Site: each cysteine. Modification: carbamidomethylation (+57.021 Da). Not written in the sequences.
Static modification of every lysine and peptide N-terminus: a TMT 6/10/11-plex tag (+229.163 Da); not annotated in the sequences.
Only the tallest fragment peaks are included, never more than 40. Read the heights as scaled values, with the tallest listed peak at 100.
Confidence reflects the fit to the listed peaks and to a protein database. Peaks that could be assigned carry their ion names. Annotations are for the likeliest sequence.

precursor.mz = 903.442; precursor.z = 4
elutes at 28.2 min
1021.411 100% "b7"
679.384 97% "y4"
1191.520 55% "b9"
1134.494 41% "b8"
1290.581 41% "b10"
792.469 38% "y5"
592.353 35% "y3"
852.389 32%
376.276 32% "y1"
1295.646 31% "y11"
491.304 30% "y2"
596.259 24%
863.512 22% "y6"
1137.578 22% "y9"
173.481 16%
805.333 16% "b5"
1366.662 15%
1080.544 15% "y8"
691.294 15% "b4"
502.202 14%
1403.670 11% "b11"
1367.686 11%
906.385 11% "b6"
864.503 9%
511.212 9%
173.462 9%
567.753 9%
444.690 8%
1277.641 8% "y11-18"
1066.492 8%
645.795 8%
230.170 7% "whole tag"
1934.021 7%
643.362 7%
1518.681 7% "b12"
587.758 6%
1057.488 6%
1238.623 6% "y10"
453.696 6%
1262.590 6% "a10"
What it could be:
* ADCDNTDIGVLDNAGTAQALAGTGGCALSTDK (confidence 0.99)
Molecular formula: C141[13C]8H246N40[15N]2O57S2
Calculated mass: 3609.7293 Da
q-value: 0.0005
Measured neutral mass: 3609.739 Da
Order not fixed by the main ion series: A1-D4, N13-A21, G25-C26

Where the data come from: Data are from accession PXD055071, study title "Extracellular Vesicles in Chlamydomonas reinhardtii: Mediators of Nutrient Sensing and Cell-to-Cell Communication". Species sampled: Chlamydomonas reinhardtii. Experimental condition: material: extracellular vesicles from culture medium. For digestion, trypsin was used. The fragmentation method was HCD, and the measurements were made on Orbitrap Fusion.